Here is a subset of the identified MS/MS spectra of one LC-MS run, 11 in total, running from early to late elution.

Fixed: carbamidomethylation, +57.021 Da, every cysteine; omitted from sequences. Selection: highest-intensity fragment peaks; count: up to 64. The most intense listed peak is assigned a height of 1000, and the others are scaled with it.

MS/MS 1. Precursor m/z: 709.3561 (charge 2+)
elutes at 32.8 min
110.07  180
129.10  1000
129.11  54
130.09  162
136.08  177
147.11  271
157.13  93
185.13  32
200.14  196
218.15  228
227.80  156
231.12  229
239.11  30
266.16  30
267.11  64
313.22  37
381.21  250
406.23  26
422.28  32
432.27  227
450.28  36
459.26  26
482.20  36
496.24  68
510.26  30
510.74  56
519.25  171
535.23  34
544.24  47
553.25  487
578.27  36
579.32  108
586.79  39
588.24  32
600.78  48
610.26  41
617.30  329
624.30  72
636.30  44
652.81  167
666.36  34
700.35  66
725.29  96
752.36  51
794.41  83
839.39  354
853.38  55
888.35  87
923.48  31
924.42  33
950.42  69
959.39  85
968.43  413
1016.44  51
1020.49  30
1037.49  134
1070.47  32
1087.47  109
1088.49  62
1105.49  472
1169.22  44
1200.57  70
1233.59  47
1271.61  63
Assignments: [(110.07, "immonium H"), (129.10, "y1-H2O"), (130.09, "y1-NH3"), (136.08, "immonium Y"), (147.11, "y1"), (157.13, "a2"), (185.13, "b2"), (200.14, "y2-H2O"), (218.15, "y2"), (239.11, "internal HE-CO"), (266.16, "internal KH"), (267.11, "internal HE"), (313.22, "b3"), (381.21, "y3"), (422.28, "a4"), (432.27, "b4-H2O"), (450.28, "b4"), (482.20, "internal HESQ"), (496.24, "y4"), (510.74, "b9-NH3^2+"), (519.25, "b9^2+"), (544.24, "y9-H2O^2+"), (553.25, "y9^2+"), (579.32, "b5"), (600.78, "b10^2+"), (617.30, "y10^2+"), (624.30, "y5"), (636.30, "b11^2+"), (652.81, "y11^2+"), (666.36, "b6"), (700.35, "p-H2O^2+"), (752.36, "y6"), (794.41, "b7"), (839.39, "y7"), (950.42, "y8-H2O"), (968.43, "y8"), (1037.49, "b9"), (1105.49, "y9"), (1200.57, "b10"), (1233.59, "y10"), (1271.61, "b11")]
Candidates, best first:
#1 LAKHESQQDYAK	0.99

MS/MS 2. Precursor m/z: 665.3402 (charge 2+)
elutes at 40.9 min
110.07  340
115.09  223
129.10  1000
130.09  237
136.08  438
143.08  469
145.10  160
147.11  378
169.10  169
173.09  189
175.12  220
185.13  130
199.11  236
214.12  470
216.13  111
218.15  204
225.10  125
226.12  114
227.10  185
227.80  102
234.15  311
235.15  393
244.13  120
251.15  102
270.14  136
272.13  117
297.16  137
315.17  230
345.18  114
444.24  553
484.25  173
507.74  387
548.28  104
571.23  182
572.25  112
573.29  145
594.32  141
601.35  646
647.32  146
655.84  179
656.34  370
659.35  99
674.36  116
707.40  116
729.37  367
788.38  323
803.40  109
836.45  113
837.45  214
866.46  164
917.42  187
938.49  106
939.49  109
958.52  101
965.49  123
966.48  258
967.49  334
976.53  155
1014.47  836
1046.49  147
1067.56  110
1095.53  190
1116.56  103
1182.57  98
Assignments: [(175.12, "y1"), (185.13, "b2"), (573.29, "y10^2+"), (656.34, "b6"), (674.36, "y6"), (803.40, "y7"), (1046.49, "y9")]
Candidates, best first:
#1 IAVDQEGKDQAR	0.90

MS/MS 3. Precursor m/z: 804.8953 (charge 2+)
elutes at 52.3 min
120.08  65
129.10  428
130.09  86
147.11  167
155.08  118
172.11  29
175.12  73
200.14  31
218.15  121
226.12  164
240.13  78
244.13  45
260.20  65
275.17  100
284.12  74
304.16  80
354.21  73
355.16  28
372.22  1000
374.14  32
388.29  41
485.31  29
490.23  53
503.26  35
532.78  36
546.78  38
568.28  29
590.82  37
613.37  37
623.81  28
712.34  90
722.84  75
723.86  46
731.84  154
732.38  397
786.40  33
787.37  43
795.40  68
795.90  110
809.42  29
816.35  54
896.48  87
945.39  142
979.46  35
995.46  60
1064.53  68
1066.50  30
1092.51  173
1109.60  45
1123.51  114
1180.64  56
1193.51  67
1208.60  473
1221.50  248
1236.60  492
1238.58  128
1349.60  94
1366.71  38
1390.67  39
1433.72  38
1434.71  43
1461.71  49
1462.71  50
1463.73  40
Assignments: [(120.08, "immonium F"), (129.10, "y1-H2O"), (130.09, "y1-NH3"), (147.11, "y1"), (260.20, "y2"), (388.29, "y3"), (722.84, "b12-H2O^2+"), (731.84, "b12^2+"), (816.35, "b7"), (945.39, "b8"), (1193.51, "a10"), (1221.50, "b10"), (1349.60, "b11")]
Candidates, best first:
#1 RGETENEEFEKLK	0.90
Likely co-fragmented peptide: GSPGEAGRPGEAGLPGAK (2+, m/z 804.41): y2 218.15, y3 275.17, y4 372.22, y5 485.31, y7 613.37, b8 712.34, y10 896.48, b11 995.46, b12 1066.50, y12 1109.60, b13 1123.51, y13 1180.64, b14 1236.60, y15 1366.71, b16 1390.67, b17 1461.71

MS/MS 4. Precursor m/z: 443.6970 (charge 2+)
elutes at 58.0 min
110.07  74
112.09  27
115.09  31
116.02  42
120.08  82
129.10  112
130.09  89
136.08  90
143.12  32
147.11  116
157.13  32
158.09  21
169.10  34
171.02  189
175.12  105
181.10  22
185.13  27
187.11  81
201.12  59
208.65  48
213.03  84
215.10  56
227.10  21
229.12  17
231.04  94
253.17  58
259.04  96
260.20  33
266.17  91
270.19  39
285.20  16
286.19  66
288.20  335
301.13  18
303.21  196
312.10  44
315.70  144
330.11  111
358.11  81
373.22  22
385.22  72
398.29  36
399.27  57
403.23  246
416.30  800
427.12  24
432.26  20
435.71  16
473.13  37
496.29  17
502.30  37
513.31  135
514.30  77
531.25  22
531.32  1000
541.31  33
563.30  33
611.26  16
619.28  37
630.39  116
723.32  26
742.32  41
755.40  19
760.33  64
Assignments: [(112.09, "immonium R-NH3"), (136.08, "immonium Y"), (158.09, "y1-NH3"), (175.12, "y1"), (432.26, "y4"), (563.30, "y5"), (723.32, "y6")]
Candidates, best first:
#1 YCMLGSR	0.90

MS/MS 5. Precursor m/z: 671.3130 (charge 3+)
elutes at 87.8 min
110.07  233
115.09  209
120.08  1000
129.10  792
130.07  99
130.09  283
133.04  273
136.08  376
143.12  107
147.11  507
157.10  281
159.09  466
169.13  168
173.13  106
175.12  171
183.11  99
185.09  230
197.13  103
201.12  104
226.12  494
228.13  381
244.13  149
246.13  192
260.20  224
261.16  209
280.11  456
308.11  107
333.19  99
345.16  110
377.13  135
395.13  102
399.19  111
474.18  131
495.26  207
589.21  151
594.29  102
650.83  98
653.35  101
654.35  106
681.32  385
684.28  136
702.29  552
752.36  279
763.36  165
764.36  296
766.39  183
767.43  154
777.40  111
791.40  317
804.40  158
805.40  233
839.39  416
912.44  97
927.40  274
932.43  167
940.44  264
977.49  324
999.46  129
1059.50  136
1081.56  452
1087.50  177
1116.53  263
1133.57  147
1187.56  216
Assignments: [(120.08, "immonium F"), (129.10, "y1-H2O"), (130.07, "y2-NH3^2+"), (130.09, "y1-NH3"), (133.04, "a1"), (147.11, "y1"), (226.12, "internal AGP"), (280.11, "a2"), (308.11, "b2"), (377.13, "b3-H2O"), (395.13, "b3"), (594.29, "y11^2+"), (650.83, "y12^2+"), (1059.50, "y9"), (1116.53, "y10"), (1187.56, "y11")]
Candidates, best first:
#1 CFSVSMLAGPNDRSDVEK	0.90
Likely co-fragmented peptide: DKDDDLPQFTSAGESFNK (3+, m/z 671.97): b2 244.13, y2 261.16, y4 495.26, b5 589.21, y6 681.32, b6 702.29, y7 752.36, y8 839.39, b8 927.40, y9 940.44, y10 1087.50

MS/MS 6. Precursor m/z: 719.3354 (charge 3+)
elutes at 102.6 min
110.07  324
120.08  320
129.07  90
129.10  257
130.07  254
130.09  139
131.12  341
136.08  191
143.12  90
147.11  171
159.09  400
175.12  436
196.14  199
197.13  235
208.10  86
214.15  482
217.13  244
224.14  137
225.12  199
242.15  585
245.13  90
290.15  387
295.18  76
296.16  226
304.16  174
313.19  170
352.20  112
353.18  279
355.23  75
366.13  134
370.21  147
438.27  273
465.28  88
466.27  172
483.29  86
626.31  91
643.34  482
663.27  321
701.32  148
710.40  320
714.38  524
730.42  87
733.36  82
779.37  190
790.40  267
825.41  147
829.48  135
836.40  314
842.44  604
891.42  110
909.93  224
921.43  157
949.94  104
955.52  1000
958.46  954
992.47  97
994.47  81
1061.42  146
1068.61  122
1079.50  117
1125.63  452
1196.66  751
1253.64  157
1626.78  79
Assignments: [(120.08, "immonium F"), (129.10, "y1-H2O"), (130.09, "y1-NH3"), (147.11, "y1"), (159.09, "immonium W"), (790.40, "y7"), (891.42, "b9"), (921.43, "y8"), (992.47, "y9"), (1079.50, "y10")]
Candidates, best first:
#1 DKAEAFASAWSAMGQETVEK	0.90
Likely co-fragmented peptide: QLAGILQAPLEER (2+, m/z 719.41): y1 175.12, b2 242.15, y2 304.16, b3 313.19, b4 370.21, b5 483.29, y5 643.34, y6 714.38, y7 842.44, y8 955.52, y9 1068.61, y10 1125.63, y11 1196.66

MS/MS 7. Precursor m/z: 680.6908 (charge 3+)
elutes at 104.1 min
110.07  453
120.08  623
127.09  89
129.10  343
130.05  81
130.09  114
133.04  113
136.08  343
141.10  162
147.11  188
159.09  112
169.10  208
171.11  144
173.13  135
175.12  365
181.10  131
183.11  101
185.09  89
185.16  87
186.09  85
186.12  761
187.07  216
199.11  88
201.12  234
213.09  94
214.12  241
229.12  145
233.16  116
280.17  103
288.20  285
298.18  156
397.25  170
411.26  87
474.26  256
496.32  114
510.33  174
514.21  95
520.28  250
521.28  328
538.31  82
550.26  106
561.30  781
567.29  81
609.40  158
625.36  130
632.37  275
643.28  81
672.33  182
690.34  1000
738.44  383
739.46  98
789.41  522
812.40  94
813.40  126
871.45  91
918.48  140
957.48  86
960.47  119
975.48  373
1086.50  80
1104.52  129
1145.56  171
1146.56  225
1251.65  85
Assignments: [(175.12, "y1"), (280.17, "b3-H2O"), (288.20, "y2"), (298.18, "b3"), (397.25, "internal PSIV"), (411.26, "b4"), (474.26, "y4"), (510.33, "b5"), (514.21, "internal PTEGE"), (561.30, "y5"), (609.40, "b6"), (672.33, "y6-H2O"), (690.34, "y6"), (738.44, "b7"), (789.41, "y7"), (975.48, "y9"), (1086.50, "y10-H2O"), (1104.52, "y10"), (1251.65, "b12")]
Candidates, best first:
#1 LPSIVVEPTEGEVESGELR	0.98

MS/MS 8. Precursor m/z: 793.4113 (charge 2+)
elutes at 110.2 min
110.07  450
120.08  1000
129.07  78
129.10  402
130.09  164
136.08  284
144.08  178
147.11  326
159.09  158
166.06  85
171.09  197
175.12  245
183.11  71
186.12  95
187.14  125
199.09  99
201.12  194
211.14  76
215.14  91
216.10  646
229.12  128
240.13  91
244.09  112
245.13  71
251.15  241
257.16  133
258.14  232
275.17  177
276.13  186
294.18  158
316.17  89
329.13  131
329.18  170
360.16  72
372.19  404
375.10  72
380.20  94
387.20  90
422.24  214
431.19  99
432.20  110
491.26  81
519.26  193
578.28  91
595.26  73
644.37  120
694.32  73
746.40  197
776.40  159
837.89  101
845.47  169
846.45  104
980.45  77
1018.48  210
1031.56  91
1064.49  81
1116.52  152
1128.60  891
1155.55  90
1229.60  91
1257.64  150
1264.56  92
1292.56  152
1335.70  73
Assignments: [(159.09, "immonium W"), (175.12, "y1"), (216.10, "b2"), (329.18, "b3"), (746.40, "y6"), (845.47, "y7"), (1031.56, "y8"), (1128.60, "y9"), (1257.64, "y10")]
Candidates, best first:
#1 TNIEPWVCANIIR	0.99

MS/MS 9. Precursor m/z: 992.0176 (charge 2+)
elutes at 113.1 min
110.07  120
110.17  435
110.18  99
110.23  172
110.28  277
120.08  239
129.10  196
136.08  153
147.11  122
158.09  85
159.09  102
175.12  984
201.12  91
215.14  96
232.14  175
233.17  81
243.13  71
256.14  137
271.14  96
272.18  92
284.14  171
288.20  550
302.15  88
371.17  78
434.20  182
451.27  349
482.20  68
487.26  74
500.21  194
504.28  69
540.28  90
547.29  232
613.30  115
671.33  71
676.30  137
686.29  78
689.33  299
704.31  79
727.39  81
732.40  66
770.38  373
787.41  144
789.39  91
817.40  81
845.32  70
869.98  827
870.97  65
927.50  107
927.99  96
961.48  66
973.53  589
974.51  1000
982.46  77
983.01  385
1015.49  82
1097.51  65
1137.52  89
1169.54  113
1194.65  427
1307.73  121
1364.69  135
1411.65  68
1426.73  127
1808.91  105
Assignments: [(120.08, "immonium F"), (158.09, "y1-NH3"), (175.12, "y1"), (540.28, "y5-NH3"), (671.33, "y6"), (676.30, "b5"), (789.39, "b6"), (869.98, "y15^2+"), (927.50, "y16^2+"), (983.01, "p-H2O^2+"), (1015.49, "b8"), (1194.65, "y11"), (1307.73, "y12"), (1426.73, "b12"), (1808.91, "b16")]
Candidates, best first:
#1 EDFQRIPELAINPLGDR	0.99

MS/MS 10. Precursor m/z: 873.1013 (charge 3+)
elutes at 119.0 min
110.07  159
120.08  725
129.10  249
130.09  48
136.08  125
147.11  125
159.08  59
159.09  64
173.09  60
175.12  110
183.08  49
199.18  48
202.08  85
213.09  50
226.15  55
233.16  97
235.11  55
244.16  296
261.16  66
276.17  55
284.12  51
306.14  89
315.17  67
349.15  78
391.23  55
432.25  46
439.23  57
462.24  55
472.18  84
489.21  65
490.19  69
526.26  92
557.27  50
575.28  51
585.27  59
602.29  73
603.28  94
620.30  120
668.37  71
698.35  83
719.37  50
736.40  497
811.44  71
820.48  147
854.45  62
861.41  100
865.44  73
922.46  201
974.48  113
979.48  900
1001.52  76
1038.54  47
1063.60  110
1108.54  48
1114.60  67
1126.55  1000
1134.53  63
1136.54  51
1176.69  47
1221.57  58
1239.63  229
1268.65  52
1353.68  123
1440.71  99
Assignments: [(120.08, "immonium F"), (129.10, "y1-H2O"), (130.09, "y1-NH3"), (136.08, "immonium Y"), (147.11, "y1"), (226.15, "y2-H2O"), (244.16, "y2"), (391.23, "y3"), (698.35, "y6"), (811.44, "y7"), (861.41, "b7"), (974.48, "b8"), (1134.53, "b9"), (1268.65, "y11")]
Candidates, best first:
#1 VDVFREDLCSKTENLLGSYFPK	0.90

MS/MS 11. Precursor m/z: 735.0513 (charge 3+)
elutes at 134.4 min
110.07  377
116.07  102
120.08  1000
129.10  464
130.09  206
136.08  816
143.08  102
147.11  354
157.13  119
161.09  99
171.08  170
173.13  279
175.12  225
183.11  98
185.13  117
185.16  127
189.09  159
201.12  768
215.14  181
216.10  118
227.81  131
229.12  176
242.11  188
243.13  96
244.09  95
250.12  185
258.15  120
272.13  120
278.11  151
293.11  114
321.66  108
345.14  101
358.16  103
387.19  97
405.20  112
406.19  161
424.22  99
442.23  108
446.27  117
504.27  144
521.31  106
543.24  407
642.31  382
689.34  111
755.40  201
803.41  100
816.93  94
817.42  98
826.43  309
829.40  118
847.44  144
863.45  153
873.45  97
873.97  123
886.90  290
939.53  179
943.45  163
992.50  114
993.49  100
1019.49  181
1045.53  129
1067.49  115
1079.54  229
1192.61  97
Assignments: [(129.10, "y1-H2O"), (130.09, "y1-NH3"), (147.11, "y1"), (173.13, "a2"), (183.11, "b2-H2O"), (201.12, "b2"), (258.15, "y2-H2O"), (345.14, "internal SQE"), (358.16, "internal VEE"), (387.19, "y3-H2O"), (405.20, "y3"), (424.22, "y7^2+"), (504.27, "y4"), (816.93, "y14^2+"), (847.44, "y7"), (993.49, "y17-NH3^2+"), (1045.53, "y18^2+")]
Candidates, best first:
#1 ISQEIGNLMKEIETLVEEK	0.90
Likely co-fragmented peptide: STAISLFYELSENDLNFIK (3+, m/z 735.37): b2 189.09, y4 521.31, y8 992.50, y9 1079.54, y10 1192.61

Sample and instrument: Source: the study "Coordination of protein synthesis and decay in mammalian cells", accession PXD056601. Species sampled: Mus musculus. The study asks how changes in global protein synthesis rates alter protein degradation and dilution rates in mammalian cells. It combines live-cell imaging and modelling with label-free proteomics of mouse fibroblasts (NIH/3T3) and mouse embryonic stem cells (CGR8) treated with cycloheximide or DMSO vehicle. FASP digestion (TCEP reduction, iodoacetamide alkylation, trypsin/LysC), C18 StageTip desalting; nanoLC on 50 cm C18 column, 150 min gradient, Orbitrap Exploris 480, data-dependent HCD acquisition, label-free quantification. Proteins were cut into peptides with trypsin. Instrument: Orbitrap Exploris 480, HCD.